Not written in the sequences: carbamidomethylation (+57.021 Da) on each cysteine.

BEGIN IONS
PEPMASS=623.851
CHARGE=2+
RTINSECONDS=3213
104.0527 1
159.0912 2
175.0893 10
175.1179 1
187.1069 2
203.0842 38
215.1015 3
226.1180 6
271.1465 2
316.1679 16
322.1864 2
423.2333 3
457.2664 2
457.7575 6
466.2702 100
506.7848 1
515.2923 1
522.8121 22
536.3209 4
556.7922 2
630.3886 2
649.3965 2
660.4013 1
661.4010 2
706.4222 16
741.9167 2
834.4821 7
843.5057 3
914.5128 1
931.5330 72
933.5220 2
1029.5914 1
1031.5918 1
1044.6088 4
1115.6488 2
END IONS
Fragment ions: imm(M) (104.0527); a2 (175.0893); y1 (175.1179); b2 (203.0842); int. PQ (226.1180); b3 (316.1679); y2 (322.1864); y3 (423.2333); y8-H2O++ (457.2664); y8-NH3++ (457.7575); y8++ (466.2702); y9++ (522.8121); y4 (536.3209); y5 (649.3965); y6 (706.4222); y7 (834.4821); y8-NH3 (914.5128); y8 (931.5330); y9 (1044.6088); y10 (1115.6488)
Candidate peptides: {"MALPQGLLTFR": "secure"}
Mods: none | Elemental formula: C57H95N15O14S | Theoretical neutral mass: 1245.6904 Da | Residues the ladder does not order: none

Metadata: Frag. method: HCD. The peptides are synthetic standards.